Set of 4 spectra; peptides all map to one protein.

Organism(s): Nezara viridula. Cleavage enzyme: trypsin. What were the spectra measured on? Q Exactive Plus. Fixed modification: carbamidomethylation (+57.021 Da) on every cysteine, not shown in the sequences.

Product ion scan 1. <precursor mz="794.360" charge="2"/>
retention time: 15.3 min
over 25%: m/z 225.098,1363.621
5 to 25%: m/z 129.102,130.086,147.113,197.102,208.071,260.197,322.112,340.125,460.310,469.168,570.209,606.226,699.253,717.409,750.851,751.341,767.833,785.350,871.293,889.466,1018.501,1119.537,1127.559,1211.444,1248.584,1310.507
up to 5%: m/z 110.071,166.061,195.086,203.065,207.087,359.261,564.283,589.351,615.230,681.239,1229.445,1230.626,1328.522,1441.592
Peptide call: SHDETEGDQETVLK [0.99]
What each peak is: immonium H 110.071 | y1-H2O 129.102 | y1-NH3 130.086 | y1 147.113 | a2 197.102 | b2-H2O 207.087 | b2 225.098 | y2 260.197 | b3-H2O 322.112 | b3 340.125 | y3 359.261 | y4 460.310 | b4 469.168 | b5 570.209 | y5 589.351 | b11-H2O²⁺ 606.226 | b11²⁺ 615.230 | b6-H2O 681.239 | b6 699.253 | y6 717.409 | y13²⁺ 750.851 | prec-H2O²⁺ 785.350 | b8 871.293 | y8 889.466 | y9 1018.501 | y10 1119.537 | b11-H2O 1211.444 | b11 1229.445 | y11 1248.584 | b12-H2O 1310.507 | b12 1328.522 | y12 1363.621 | b13 1441.592

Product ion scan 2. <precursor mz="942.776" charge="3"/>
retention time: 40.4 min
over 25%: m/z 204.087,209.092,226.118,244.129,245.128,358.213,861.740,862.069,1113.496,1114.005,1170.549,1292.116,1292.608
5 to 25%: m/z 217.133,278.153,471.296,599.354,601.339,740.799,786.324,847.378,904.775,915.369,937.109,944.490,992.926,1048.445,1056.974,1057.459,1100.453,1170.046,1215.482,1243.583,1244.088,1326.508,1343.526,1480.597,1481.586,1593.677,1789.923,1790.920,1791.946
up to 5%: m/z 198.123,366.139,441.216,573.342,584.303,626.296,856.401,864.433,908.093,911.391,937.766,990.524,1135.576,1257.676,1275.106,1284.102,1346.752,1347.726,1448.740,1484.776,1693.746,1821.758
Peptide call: DKPFILQYEVLHQDGQECGGAYMK [0.99]
What each peak is: b2-H2O 226.118 | b2 244.129 | y2 278.153 | PFI internal 358.213 | y3 441.216 | PFIL internal 471.296 | a5 573.342 | b5-NH3 584.303 | PFILQ internal 599.354 | b5 601.339 | y6 626.296 | y13²⁺ 740.799 | y7 786.324 | y22³⁺ 861.740 | y22³⁺ 13C 862.069 | y16²⁺ 911.391 | y8 915.369 | prec-NH3³⁺ 937.109 | y17²⁺ 992.926 | y18-NH3²⁺ 1048.445 | y18²⁺ 1056.974 | y10 1100.453 | y19²⁺ 1113.496 | y19²⁺ 13C 1114.005 | y20²⁺ 1170.046 | y20²⁺ 13C 1170.549 | y11 1215.482 | y21²⁺ 1243.583 | b22²⁺ 1275.106 | y22²⁺ 1292.116 | y22²⁺ 13C 1292.608 | y12-NH3 1326.508 | y12 1343.526 | b11 1346.752 | y13 1480.597 | y14 1593.677 | y16 1821.758

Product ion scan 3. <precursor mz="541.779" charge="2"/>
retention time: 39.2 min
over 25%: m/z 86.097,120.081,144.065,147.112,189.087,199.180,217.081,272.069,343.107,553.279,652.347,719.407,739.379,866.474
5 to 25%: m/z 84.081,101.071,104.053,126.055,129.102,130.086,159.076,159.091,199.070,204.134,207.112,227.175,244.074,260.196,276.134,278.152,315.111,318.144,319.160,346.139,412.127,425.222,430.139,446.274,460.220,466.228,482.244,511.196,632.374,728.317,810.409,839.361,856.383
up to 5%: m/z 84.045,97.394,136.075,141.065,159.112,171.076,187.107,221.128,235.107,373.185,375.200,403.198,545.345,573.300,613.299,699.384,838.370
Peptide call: DTFSSVWIK [0.99]
What each peak is: immonium K-NH3 84.081 | immonium L/I 86.097 | immonium F 120.081 | y1-H2O 129.102 | y1-NH3 130.086 | y1 147.112 | immonium W 159.091 | SV-CO internal 159.112 | SV internal 187.107 | a2 189.087 | b2-H2O 199.070 | FS-CO internal 207.112 | b2 217.081 | FS internal 235.107 | y2 260.196 | b3-H2O 346.139 | SVW internal 373.185 | y3 446.274 | SSVW internal 460.220 | y4 545.345 | y5 632.374 | y6 719.407 | y7 866.474

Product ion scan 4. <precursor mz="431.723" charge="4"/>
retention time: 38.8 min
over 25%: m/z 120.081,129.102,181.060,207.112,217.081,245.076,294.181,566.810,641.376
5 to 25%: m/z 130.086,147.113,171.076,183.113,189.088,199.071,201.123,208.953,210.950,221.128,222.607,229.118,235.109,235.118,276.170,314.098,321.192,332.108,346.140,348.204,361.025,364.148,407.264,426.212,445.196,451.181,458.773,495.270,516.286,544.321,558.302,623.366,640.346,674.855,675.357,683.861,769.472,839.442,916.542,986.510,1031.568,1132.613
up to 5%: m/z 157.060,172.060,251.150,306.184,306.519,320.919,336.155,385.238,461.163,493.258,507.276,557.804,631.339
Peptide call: IDESFTDFKPHLFK [0.99]
What each peak is: immonium F 120.081 | y1-H2O 129.102 | y1-NH3 130.086 | y1 147.113 | ES-CO internal 189.088 | ES-H2O internal 199.071 | a2 201.123 | SF-CO internal 207.112 | ES internal 217.081 | b2 229.118 | SF internal 235.109 | PH internal 235.118 | DE internal 245.076 | HL internal 251.150 | y2-H2O 276.170 | y2 294.181 | y7³⁺ 306.184 | DES-H2O internal 314.098 | y5²⁺ 321.192 | DES internal 332.108 | SFT internal 336.155 | ESF-H2O internal 346.140 | PHL internal 348.204 | ESF internal 364.148 | y6²⁺ 385.238 | y3 407.264 | b4 445.196 | SFTD internal 451.181 | y7²⁺ 458.773 | PHLF internal 495.270 | y8²⁺ 516.286 | y4 544.321 | y9-H2O²⁺ 557.804 | y9-NH3²⁺ 558.302 | y9²⁺ 566.810 | y10-H2O²⁺ 631.339 | y10²⁺ 640.346 | y5 641.376 | y11-H2O²⁺ 674.855 | y11-H2O²⁺ 13C 675.357 | y11²⁺ 683.861 | y6 769.472 | y7 916.542 | y8 1031.568 | y9 1132.613

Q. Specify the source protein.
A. Calnexin (NEZAVI_LOCUS4193, A0A9P0GZK9).

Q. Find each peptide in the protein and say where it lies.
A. DTFSSVWIK (52-60), DKPFILQYEVLHQDGQECGGAYMK (118-141), IDESFTDFKPHLFK (201-214), SHDETEGDQETVLK (597-610).

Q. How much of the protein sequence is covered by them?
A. Coverage: 61 of 620 residues, 10%.